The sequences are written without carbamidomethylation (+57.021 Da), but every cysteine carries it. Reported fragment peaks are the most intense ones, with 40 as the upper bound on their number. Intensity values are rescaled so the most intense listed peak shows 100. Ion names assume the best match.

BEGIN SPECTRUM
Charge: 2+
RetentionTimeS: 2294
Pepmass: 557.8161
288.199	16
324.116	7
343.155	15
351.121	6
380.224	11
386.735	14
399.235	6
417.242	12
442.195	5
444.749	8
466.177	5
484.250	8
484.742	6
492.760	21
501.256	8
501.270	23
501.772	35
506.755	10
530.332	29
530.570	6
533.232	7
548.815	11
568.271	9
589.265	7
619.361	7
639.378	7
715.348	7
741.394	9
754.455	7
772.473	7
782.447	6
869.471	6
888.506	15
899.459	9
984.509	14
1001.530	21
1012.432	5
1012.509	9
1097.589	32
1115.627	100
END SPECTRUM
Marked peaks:
mz,ion
288.199,y2
343.155,b3
386.735,y6^2
399.235,y3-H2O
417.242,y3
492.760,y8-NH3^2
501.270,y8^2
530.332,y4
548.815,parent-H2O^2
568.271,b5-NH3
754.455,y6-H2O
772.473,y6
869.471,y7-H2O
984.509,y8-NH3
1001.530,y8
Candidate: INDNKIELR
Confidence in the match: 0.50
Alternative assignments: LNDNKIEIR 0.50
The I/L forms fit the peaks equally well.
Precursor neutral mass: 1113.618 Da

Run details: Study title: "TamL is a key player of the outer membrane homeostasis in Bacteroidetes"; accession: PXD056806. The sample is from Flavobacterium johnsoniae. The digest was prepared with trypsin. Mass spectrometer used: timsTOF Pro.